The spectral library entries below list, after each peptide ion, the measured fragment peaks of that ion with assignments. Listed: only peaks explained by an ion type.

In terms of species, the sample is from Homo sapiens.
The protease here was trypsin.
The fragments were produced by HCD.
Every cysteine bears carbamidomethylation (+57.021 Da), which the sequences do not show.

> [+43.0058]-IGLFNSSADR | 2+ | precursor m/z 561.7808
[86.097,999] (imm. L/I)
[112.087,34] (imm. R-NH3)
[120.081,322] (imm. F)
[129.102,661] (a1)
[143.118,28] (internal GL-CO)
[157.097,219] (b1)
[171.113,90] (internal GL)
[175.119,289] (y1)
[214.118,420] (b2)
[262.118,40] (internal FN)
[273.118,32] (y2-NH3)
[290.145,24] (y2)
[299.207,75] (a3)
[327.202,92] (b3)
[448.214,77] (y4)
[535.247,97] (y5)
[631.277,25] (y6-H2O)
[632.263,63] (y6-NH3)
[649.290,215] (y6)
[779.333,75] (y7-NH3)
[796.356,334] (y7)
[949.444,25] (y9-NH3)
[966.467,164] (y9)
How sure: 99%

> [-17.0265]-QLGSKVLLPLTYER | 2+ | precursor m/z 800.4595
[136.076,39] (imm. Y)
[175.119,93] (y1)
[183.150,32] (internal LP-CO)
[197.129,27] (a2)
[198.124,35] (internal SK-H2O)
[211.144,22] (internal LP)
[215.139,55] (internal LT)
[216.134,62] (internal SK)
[225.123,32] (b2)
[255.147,37] (internal GSK-H2O)
[273.157,39] (internal GSK)
[304.163,24] (y2)
[341.183,28] (a4)
[351.166,24] (b4-H2O)
[369.178,49] (b4)
[454.339,46] (internal KVLL)
[467.228,38] (y3)
[479.261,45] (b5-H2O)
[497.273,96] (b5)
[568.350,90] (a6)
[578.330,226] (b6-H2O)
[596.342,352] (b6)
[616.375,30] (y10++)
[616.873,37] (y10++ M+1)
[691.420,40] (b7-H2O)
[709.427,164] (b7)
[761.388,29] (y6-NH3)
[778.410,999] (y6)
[791.456,48] (p-H2O++)
[794.516,85] (a8)
[804.498,25] (b8-H2O)
[822.509,131] (b8)
[891.495,414] (y7)
[1004.578,676] (y8)
[1103.648,372] (y9)
[1231.739,28] (y10)
How sure: 99%

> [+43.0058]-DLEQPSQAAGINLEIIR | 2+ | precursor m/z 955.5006
[215.138,19] (internal LE-CO)
[226.118,24] (internal QP)
[240.097,89] (internal EQ-H2O)
[243.133,127] (internal LE)
[244.129,29] (a2)
[258.108,100] (internal EQ)
[272.123,265] (b2)
[287.134,59] (internal SQA)
[288.199,54] (y2)
[295.140,47] (internal QPS-H2O)
[313.150,63] (internal QPS)
[355.160,23] (internal EQP)
[371.191,94] (internal LEQ)
[373.171,19] (a3)
[383.155,39] (b3-H2O)
[384.187,87] (internal PSQA)
[401.166,264] (b3)
[401.283,68] (y3)
[455.224,62] (internal PSQAA)
[512.248,35] (internal PSQAAG)
[529.223,40] (b4)
[530.329,60] (y4)
[643.416,36] (y5)
[682.390,23] (y13-H2O++)
[682.881,30] (y13-NH3++)
[691.392,245] (y13++)
[746.415,130] (y14-H2O++)
[755.420,28] (y14++)
[757.454,220] (y6)
[870.543,47] (y7)
[912.401,50] (b8)
[927.560,287] (y8)
[998.597,287] (y9)
[1069.634,243] (y10)
[1180.667,19] (y11-NH3)
[1197.694,61] (y11)
[1284.722,68] (y12)
[1363.767,26] (y13-H2O)
[1364.754,47] (y13-NH3)
[1381.778,999] (y13)
[1492.807,26] (y14-NH3)
[1509.829,54] (y14)
How sure: 99%

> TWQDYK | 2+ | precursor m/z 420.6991
[129.103,207] (y1-H2O)
[130.087,106] (y1-NH3)
[136.077,111] (imm. Y)
[147.114,221] (y1)
[159.093,122] (imm. W)
[244.093,107] (internal QD)
[260.141,999] (a2)
[270.126,49] (b2-H2O)
[288.136,414] (b2)
[292.168,78] (y2-H2O)
[310.178,980] (y2)
[315.147,40] (internal WQ)
[361.664,91] (y5-NH3++)
[370.177,52] (y5++)
[407.158,114] (internal QDY)
[416.195,18] (b3)
[425.207,182] (y3)
[430.175,83] (internal WQD)
[531.224,45] (b4)
[535.255,396] (y4-H2O)
[536.241,607] (y4-NH3)
[553.266,679] (y4)
[722.321,25] (y5-NH3)
[739.346,387] (y5)
How sure: 98%